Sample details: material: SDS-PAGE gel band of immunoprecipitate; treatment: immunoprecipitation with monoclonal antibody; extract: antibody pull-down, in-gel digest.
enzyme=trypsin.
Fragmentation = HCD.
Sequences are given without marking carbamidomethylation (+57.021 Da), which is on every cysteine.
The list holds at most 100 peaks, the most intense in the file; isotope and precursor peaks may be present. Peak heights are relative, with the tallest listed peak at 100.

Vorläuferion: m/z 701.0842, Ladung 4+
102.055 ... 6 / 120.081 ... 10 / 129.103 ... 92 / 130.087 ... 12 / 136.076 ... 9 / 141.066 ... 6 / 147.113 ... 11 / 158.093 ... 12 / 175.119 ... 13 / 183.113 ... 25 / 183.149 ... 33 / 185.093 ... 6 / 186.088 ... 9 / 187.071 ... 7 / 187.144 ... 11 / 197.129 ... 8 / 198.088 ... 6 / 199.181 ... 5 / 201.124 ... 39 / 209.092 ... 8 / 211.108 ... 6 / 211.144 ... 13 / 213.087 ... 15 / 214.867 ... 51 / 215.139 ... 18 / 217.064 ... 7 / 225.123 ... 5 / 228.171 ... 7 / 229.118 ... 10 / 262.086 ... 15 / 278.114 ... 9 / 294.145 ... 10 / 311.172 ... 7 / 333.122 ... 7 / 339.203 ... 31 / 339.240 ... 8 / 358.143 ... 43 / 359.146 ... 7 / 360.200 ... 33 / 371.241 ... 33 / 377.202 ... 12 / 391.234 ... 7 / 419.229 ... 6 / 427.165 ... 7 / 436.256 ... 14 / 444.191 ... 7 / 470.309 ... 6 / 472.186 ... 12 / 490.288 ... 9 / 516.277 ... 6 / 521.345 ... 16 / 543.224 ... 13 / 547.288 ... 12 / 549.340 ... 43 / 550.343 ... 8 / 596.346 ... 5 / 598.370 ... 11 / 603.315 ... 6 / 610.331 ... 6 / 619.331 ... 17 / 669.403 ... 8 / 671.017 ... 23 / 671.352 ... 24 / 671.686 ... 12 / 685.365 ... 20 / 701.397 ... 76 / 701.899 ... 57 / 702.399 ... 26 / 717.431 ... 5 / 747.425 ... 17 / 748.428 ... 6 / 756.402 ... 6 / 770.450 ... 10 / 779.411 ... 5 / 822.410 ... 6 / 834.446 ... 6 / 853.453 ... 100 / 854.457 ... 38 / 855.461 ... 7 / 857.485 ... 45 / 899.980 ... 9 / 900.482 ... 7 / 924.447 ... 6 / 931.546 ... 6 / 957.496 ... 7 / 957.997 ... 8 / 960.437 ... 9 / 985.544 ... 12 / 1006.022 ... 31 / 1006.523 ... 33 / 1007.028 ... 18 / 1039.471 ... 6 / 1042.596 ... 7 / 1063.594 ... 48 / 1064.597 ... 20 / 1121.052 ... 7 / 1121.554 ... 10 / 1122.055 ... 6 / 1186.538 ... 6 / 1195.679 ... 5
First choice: EVM[Oxidation]NADDPDLQRPDEEAIKEITEK
Posterior probability: 0.99
PTMs: oxidation on M3 | Molecular formula: C116H189N31O47S | Calculated monoisotopic mass: 2800.3073 Da | Precursor mass error: +0.1 ppm | Bond coverage: 12 of 23 | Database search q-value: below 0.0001 | Taxon: Homo sapiens | Observed mass: 2800.308 Da | Residues whose order the peaks leave open: E1-V2, M3-A5, L10-Q11, R12-E16, A17-I18, T22-E23
Explained peaks: 129.103 [y1-H2O] | 358.143 [b3-H2O] | 201.124 [a2] | 1006.523 [y17²⁺ M+1] | 1006.022 [y17²⁺] | 671.352 [y17³⁺ M+1] | 671.017 [y17³⁺] | 1007.028 [y17²⁺ M+2] | 619.331 [y5] | 747.425 [y6] | 543.224 [b5-H2O] | 472.186 [b4-H2O] | 671.686 [y17³⁺ M+2] | 130.087 [y1-NH3] | 377.202 [y3] | 147.113 [y1] | 1121.554 [y19²⁺ M+1] | 229.118 [b2] | 899.980 [y15²⁺] | 490.288 [y4] | 957.997 [y16²⁺ M+1] | 900.482 [y15²⁺ M+1] | 957.496 [y16²⁺] | 1121.052 [y19²⁺] | 333.122 [int M[Oxidation]NA] | 359.146 [b3-H2O M+1] | 211.108 [b2-H2O] | 1122.055 [y19²⁺ M+2] | 748.428 [y6 M+1] | 610.331 [int PDLQR] | 931.546 [y8] | 102.055 [a1] | 779.411 [y13²⁺]
Likely co-fragmented peptide: LTFDSSFSPNTGK (2+, m/z 700.84): 215.139 [b2] | 516.277 [y5] | 603.315 [y6] | 924.447 [y9] | 1039.471 [y10] | 1186.538 [y11]